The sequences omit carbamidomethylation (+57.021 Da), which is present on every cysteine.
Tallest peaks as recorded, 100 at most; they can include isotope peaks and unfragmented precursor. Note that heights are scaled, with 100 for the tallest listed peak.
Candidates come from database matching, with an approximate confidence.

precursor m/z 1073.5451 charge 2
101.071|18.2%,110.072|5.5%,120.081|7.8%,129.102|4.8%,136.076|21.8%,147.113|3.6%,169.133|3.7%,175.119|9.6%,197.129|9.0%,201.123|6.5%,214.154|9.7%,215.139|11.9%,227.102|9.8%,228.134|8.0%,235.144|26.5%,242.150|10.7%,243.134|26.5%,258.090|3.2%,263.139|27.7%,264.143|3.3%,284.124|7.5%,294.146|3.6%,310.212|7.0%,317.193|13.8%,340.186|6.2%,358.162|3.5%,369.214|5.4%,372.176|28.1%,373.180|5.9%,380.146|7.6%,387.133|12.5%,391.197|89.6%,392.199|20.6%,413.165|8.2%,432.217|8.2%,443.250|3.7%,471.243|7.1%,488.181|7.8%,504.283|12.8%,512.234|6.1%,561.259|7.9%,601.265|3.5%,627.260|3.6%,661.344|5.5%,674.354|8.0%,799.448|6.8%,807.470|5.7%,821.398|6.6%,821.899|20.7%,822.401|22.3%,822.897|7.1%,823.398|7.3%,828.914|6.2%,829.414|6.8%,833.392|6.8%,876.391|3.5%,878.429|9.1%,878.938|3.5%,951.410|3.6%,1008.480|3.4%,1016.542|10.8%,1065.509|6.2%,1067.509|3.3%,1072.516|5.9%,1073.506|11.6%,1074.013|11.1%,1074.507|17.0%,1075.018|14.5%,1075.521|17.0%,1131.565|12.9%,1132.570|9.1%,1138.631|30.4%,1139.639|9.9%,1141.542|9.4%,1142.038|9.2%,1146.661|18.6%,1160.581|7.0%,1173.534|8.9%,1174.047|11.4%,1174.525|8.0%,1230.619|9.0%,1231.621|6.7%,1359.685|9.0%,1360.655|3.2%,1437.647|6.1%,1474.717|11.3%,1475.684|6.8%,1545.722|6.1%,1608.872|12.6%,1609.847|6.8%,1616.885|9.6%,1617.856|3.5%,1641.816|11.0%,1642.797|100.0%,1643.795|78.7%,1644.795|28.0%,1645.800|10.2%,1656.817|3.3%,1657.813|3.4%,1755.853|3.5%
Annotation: 101.071 [imm Q], 136.076 [imm Y], 175.119 [y1+], 214.154 [internal QL-CO], 215.139 [internal LQ(deam)-CO], 228.134 [internal VQ], 235.144 [a2+], 242.150 [internal QL], 243.134 [internal LQ(deam)], 263.139 [b2+], 264.143 [b2+ isotope], 284.124 [internal PAD], 317.193 [y3+], 358.162 [internal LQ(deam)D], 391.197 [b3+], 392.199 [b3+ isotope], 413.165 [internal PADE], 432.217 [y4+], 471.243 [internal LLQ(deam)D], 504.283 [b4+], 512.234 [internal PADEV], 561.259 [y5+], 627.260 [internal PADEVD], 674.354 [y6+], 821.899 [y15++], 822.401 [y15++ isotope], 822.897 [y15++ 2nd isotope], 823.398 [y15++ 3rd isotope], 878.429 [y16++], 1016.542 [y9+], 1131.565 [y10+], 1132.570 [y10+ isotope], 1230.619 [y11+], 1231.621 [y11+ isotope], 1359.685 [y12+], 1474.717 [y13+], 1545.722 [y14+], 1642.797 [y15+], 1643.795 [y15+ isotope], 1644.795 [y15+ 2nd isotope], 1645.800 [y15+ 3rd isotope], 1755.853 [y16+]
Best candidate: YVQLPADEVDTQLLQ(deam)DAAR - high
Mods: deamidation on Q15
Error: +7.8 ppm
Cleavages seen: 14 of 18
Protein: U6 snRNA-associated Sm-like protein LSm2 (LSM2, Q9Y333)
Location: 69-87
Organism: Homo sapiens
Precursor neutral mass: 2145.076 Da
Order taken from the database: Y1-V2, T11-L13

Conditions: Sample origin: Homo sapiens. Experimental condition: material: prostate tissue (FFPE radical prostatectomy); extract: whole cell protein extract, SAX fractionated; method: Super-SILAC spike-in reference, Q Exactive. The enzyme used for digestion was trypsin. Peptides were fragmented with HCD.